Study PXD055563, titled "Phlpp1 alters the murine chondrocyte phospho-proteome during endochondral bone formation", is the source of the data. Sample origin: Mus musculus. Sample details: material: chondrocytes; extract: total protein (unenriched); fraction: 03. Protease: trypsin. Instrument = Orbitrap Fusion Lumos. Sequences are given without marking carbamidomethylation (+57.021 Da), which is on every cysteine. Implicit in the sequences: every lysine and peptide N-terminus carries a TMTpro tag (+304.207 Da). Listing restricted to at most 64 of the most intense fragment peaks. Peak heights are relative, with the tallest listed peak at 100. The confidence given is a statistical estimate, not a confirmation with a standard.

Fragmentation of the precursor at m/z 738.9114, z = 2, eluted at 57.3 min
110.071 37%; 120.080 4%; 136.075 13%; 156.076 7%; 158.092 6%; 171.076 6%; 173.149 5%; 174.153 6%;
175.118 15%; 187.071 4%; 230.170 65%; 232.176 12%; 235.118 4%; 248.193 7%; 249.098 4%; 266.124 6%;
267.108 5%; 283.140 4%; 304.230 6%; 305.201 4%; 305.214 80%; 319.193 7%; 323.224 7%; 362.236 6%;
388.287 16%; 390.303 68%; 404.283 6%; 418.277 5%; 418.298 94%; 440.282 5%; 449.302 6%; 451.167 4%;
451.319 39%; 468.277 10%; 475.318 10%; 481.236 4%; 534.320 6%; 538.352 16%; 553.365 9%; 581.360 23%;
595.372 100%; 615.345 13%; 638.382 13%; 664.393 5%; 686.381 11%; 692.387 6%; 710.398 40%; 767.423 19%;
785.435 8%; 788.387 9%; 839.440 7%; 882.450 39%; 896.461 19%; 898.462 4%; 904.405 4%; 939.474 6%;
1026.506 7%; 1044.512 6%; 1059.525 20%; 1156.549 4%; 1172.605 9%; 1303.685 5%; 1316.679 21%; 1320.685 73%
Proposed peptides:
- IYGEN(+0.98)GSK, 99%
PTMs: deamidation on N5; Precursor error: -2.3 ppm; Matched intensity: 57%; Backbone bonds with an ion: 7 of 7; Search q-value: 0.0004; Protein match: LIM domain only 7 (Lmo7, A0AAQ4VMW3); Residues the ladder does not order: none
Marked peaks:
110.071 37% ?; 120.080 4% ?; 136.075 13% imm Y; 156.076 7% ?; 158.092 6% ?; 171.076 6% ?; 173.149 5% ?; 174.153 6% ?;
175.118 15% ?; 187.071 4% int(GE); 230.170 65% ?; 232.176 12% ?; 235.118 4% ?; 248.193 7% ?; 249.098 4% ?; 266.124 6% ?;
267.108 5% ?; 283.140 4% ?; 304.230 6% ?; 305.201 4% ?; 305.214 80% tag ion; 319.193 7% ?; 323.224 7% ?; 362.236 6% ?;
388.287 16% ?; 390.303 68% a1; 404.283 6% ?; 418.277 5% ?; 418.298 94% b1; 440.282 5% ?; 449.302 6% ?; 451.167 4% ?;
451.319 39% y1; 468.277 10% ?; 475.318 10% ?; 481.236 4% ?; 534.320 6% ?; 538.352 16% y2; 553.365 9% a2; 581.360 23% b2;
595.372 100% y3; 615.345 13% ?; 638.382 13% b3; 664.393 5% ?; 686.381 11% ?; 692.387 6% y4-H2O; 710.398 40% y4; 767.423 19% b4;
785.435 8% ?; 788.387 9% ?; 839.440 7% y5; 882.450 39% b5; 896.461 19% y6; 898.462 4% ?; 904.405 4% ?; 939.474 6% b6;
1026.506 7% b7; 1044.512 6% ?; 1059.525 20% y7; 1156.549 4% ?; 1172.605 9% ?; 1303.685 5% ?; 1316.679 21% ?; 1320.685 73% ?